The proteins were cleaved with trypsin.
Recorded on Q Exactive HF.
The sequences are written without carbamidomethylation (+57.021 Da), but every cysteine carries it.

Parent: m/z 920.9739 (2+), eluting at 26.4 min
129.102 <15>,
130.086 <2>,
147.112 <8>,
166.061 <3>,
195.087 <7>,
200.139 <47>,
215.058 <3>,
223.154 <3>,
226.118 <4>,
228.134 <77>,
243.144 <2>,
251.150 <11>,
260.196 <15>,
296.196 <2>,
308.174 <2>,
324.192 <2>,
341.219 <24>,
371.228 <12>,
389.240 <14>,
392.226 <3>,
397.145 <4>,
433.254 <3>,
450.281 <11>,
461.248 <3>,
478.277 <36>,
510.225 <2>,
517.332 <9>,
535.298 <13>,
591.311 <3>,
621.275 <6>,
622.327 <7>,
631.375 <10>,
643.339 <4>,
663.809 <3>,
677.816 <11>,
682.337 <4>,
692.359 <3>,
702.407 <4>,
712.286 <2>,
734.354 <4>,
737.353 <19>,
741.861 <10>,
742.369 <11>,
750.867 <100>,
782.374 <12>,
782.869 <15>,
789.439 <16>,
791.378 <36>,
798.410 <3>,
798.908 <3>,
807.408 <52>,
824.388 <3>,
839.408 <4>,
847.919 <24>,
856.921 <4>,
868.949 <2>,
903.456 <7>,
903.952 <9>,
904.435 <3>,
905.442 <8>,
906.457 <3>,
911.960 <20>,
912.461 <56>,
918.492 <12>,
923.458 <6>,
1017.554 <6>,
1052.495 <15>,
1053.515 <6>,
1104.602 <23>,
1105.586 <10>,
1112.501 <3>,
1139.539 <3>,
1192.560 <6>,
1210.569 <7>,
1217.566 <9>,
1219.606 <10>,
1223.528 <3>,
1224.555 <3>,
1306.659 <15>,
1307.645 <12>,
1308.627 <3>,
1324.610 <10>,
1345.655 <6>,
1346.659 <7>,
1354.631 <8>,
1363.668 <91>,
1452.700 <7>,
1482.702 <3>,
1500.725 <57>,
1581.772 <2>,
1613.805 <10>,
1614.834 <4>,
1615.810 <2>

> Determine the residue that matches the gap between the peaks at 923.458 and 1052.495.
Spacing 129.037 -> glutamate (E), residue mass 129.043.

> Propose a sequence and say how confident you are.
1) NIIHGSDSVESANKEIK [near certain]

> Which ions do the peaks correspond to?
147.112 y1; 260.196 y2; 389.240 y3; 517.332 y4; 631.375 y5; 702.407 y6; 789.439 y7; 918.492 y8; 1017.554 y9; 1104.602 y10; 1219.606 y11; 1306.659 y12; 1363.668 y13; 682.337 y13++; 1500.725 y14; 750.867 y14++; 1613.805 y15; 807.408 y15++; 228.134 b2; 341.219 b3; 478.277 b4; 535.298 b5; 622.327 b6; 737.353 b7; 824.388 b8; 923.458 b9; 1052.495 b10; 1139.539 b11; 1210.569 b12; 1324.610 b13; 1452.700 b14; 791.378 b15++; 847.919 b16++; 129.102 y1-H2O; 130.086 y1-NH3; 371.228 y3-H2O; 1345.655 y13-H2O; 1482.702 y14-H2O; 741.861 y14-H2O++; 798.410 y15-H2O++; 324.192 b3-NH3; 461.248 b4-NH3; 905.442 b9-H2O; 1192.560 b12-H2O; 782.374 b15-H2O++; 782.869 b15-NH3++; 839.408 b16-NH3++; 200.139 a2; 450.281 a4; 911.960 precursor-H2O++; 912.461 precursor-NH3++; 195.087 HG internal; 223.154 IH-CO internal; 243.144 NK internal; 251.150 IH internal; 308.174 IHG internal; 397.145 HGSD internal; 742.369 y14-H2O++ isotope; 798.908 y15-H2O++ isotope; 1346.659 y13-H2O isotope

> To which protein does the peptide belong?
Nucleoside diphosphate kinase (A0A7M7GFR3), residues 196 to 212.